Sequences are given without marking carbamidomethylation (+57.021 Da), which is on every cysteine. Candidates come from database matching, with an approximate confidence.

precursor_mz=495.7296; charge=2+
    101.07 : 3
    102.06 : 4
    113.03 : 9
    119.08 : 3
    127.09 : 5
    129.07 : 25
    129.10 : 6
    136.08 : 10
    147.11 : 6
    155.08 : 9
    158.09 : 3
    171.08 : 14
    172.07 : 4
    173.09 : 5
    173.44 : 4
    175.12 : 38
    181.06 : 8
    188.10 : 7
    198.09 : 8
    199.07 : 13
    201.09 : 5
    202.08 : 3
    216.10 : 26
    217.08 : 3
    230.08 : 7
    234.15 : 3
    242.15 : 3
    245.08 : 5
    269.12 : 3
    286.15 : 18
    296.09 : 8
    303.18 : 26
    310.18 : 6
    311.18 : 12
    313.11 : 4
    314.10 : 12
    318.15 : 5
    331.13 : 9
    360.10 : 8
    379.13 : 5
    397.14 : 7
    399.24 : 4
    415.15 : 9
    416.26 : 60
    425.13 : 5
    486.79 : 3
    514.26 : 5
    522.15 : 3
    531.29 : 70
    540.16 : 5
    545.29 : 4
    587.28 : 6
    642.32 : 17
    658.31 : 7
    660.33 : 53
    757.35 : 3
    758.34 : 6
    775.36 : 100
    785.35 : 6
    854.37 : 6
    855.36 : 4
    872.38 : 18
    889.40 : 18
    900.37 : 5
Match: TNDEDLQR
Confidence: almost certain, 99%
Also possible: nothing close
Formula: C38H63N13O18
Error: +3.3 ppm
Explained intensity: 71%
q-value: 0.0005
Termini: one end was not made by the enzyme
Assigned peaks:
| m/z | ion |
|---|---|
| 175.12 | y1 +R |
| 303.18 | y2 +Q |
| 416.26 | y3 +L |
| 531.29 | y4 +D |
| 660.33 | y5 +E |
| 775.36 | y6 +D |
| 889.40 | y7 +N |
| 216.10 | b2 +TN |
| 331.13 | b3 +D |
| 158.09 | y1-NH3 |
| 286.15 | y2-NH3 |
| 399.24 | y3-NH3 |
| 514.26 | y4-NH3 |
| 642.32 | y5-H2O |
| 757.35 | y6-H2O |
| 758.34 | y6-NH3 |
| 872.38 | y7-NH3 |
| 198.09 | b2-H2O |
| 199.07 | b2-NH3 |
| 313.11 | b3-H2O |
| 314.10 | b3-NH3 |
| 188.10 | a2 |
| 202.08 | int ND-CO |
| 217.08 | int DE-CO |
| 230.08 | int ND |
| 242.15 | int LQ |
| 245.08 | int DE |
| 360.10 | int DED |
| 101.07 | imm. Q |
| 102.06 | imm. E |

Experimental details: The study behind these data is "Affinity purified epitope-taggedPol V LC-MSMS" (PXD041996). The sample analysed here came from Arabidopsis thaliana. Recorded for this sample: strain: T87 cell line; material: cultured cells; genotype: stably expressing 3xFLAG-10xHis-NRPE1 and GFP; extract: anti-FLAG affinity purified Pol V complex; medium: JPL3 medium. The sample was digested using trypsin. The instrument in this experiment was Q Exactive; ions were fragmented by HCD.